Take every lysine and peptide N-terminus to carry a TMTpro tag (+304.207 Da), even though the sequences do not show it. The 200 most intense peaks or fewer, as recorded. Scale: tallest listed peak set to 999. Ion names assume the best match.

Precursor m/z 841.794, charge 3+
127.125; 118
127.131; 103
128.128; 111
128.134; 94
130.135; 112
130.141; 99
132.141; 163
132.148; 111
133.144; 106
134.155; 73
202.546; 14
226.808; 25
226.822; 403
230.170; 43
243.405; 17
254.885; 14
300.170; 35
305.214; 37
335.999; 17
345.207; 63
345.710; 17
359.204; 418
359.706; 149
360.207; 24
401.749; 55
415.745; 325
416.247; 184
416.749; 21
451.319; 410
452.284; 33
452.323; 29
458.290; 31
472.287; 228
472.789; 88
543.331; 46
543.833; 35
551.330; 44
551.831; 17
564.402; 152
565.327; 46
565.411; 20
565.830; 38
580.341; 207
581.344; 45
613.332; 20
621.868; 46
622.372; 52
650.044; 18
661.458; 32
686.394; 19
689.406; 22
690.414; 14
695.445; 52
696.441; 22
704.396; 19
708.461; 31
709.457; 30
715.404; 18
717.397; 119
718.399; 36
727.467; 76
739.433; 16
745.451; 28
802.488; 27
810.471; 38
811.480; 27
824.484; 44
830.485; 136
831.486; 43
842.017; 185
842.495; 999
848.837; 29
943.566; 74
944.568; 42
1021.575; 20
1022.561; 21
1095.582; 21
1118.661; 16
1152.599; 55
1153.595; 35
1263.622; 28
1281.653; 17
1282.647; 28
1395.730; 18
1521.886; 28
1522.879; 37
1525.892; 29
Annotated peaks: tag reporter (127.125), tag reporter (127.131), tag reporter (128.128), tag reporter (128.134), tag reporter (130.135), tag reporter (130.141), tag reporter (132.141), tag reporter (132.148), tag reporter (133.144), tag reporter (134.155), internal-IW (300.170), whole tag (305.214), b3++ (359.204), b3++ iso1 (359.706), b3++ iso2 (360.207), b4++ (415.745), b4++ iso1 (416.247), b4++ iso2 (416.749), y1 (451.319), b1 (452.284), y1 iso1 (452.323), b5++ (472.287), b5++ iso1 (472.789), y2 (564.402), b6++ (565.327), b6++ iso1 (565.830), b2 (580.341), b2 iso1 (581.344), b7++ (621.868), b7++ iso1 (622.372), b8++ (686.394), a3 (689.406), a3 iso1 (690.414), y3 (695.445), b3 (717.397), b3 iso1 (718.399), a4 (802.488), y4 (810.471), y4 iso1 (811.480), b4 (830.485), b4 iso1 (831.486), b5 (943.566), b5 iso1 (944.568), y7 (1095.582), y8 (1152.599), y8 iso1 (1153.595), y9-H2O (1263.622), y9 (1281.653)
Possible peptides:
- FQHLIWLEGGNNDMIK (near certain, 99%)
Mods: only the fixed ones | Matched intensity: 63% | Bond coverage: 13 of 15 | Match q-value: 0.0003 | From protein: Uncharacterized protein (Bd0086, Q6MRJ3) | Protein positions: 395-410 | Residues the ladder does not order: G10-N12

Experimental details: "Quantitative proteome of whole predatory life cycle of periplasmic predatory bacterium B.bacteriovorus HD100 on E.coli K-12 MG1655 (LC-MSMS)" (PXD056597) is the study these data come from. Source organism: Bdellovibrio bacteriovorus HD100. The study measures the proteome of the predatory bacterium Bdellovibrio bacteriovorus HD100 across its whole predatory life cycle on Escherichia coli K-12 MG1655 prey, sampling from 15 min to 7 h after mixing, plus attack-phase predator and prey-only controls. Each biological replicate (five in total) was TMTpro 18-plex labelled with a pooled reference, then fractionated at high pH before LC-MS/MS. Recorded for this sample: strain: HD100 and K-12 MG1655; material: cell pellet; genotype: wild type; medium: Ca/HEPES buffer. The proteins underwent trypsin digestion. Instrument of acquisition: Orbitrap Fusion Lumos.